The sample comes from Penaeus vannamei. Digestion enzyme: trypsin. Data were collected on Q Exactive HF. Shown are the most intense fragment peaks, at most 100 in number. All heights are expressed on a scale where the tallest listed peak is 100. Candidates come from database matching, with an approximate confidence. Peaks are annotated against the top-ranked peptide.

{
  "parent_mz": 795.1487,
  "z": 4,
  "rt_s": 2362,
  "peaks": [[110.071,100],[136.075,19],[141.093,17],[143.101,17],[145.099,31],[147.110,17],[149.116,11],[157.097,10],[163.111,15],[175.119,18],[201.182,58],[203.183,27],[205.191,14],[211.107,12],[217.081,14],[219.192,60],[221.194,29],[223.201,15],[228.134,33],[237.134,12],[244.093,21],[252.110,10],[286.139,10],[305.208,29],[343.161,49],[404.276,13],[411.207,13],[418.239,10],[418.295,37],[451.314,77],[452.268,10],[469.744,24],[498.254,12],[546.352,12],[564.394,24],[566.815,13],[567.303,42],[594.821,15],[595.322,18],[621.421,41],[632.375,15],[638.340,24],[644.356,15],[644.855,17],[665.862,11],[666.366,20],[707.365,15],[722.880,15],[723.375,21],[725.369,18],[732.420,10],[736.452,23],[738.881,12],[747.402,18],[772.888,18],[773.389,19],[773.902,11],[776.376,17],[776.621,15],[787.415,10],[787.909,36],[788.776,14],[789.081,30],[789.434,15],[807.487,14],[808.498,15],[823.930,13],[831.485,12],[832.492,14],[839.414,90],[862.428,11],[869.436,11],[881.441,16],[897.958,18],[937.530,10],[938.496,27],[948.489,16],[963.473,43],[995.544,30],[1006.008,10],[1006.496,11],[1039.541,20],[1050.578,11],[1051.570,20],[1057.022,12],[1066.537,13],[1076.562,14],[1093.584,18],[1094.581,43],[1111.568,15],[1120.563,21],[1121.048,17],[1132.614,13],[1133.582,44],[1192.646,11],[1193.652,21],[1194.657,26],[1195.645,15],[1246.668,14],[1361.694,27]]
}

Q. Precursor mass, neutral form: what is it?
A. That works out to 3176.566 Da: (m/z − 1.00728) × 4.

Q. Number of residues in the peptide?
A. 25 amino acid residues.

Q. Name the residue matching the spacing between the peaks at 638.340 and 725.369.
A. The two peaks differ by 87.029; this matches serine (S), residue mass 87.032.

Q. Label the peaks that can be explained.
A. y1+ 451.314; y2+ 564.394; y7+ 995.544; y8+ 1132.614; y8++ 566.815; y12++ 787.909; y13++ 869.436; y14++ 897.958; y15++ 948.489; y16++ 1006.008; y19++ 1120.563; b2+ 567.303; b3+ 638.340; b4+ 725.369; b5+ 839.414; b6+ 938.496; b8+ 1066.537; b4-H2O+ 707.365; VGA internal 228.134; H immonium 110.071; Y immonium 136.075; intact tag 305.208

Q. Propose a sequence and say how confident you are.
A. [iTRAQ8plex]-FDASNVGATDTGYVDVEHGSESALK[iTRAQ8plex]
Assignment confidence: very high
Also possible: none close

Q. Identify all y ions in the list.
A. y1, y2, y7, y8, y12, y13, y14, y15, y16 and y19.

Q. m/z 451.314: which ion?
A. Assignment for m/z 451.314: y1+, i.e. the last residue (K), charge 1+.

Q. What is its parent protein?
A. Cathepsin l (C7M84_007518, A0A423TC40), residues 310 to 334; number of other genes with the same peptide: 5.

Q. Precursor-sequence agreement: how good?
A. m/z calculated: 795.1504. Resulting error: -2.1 ppm.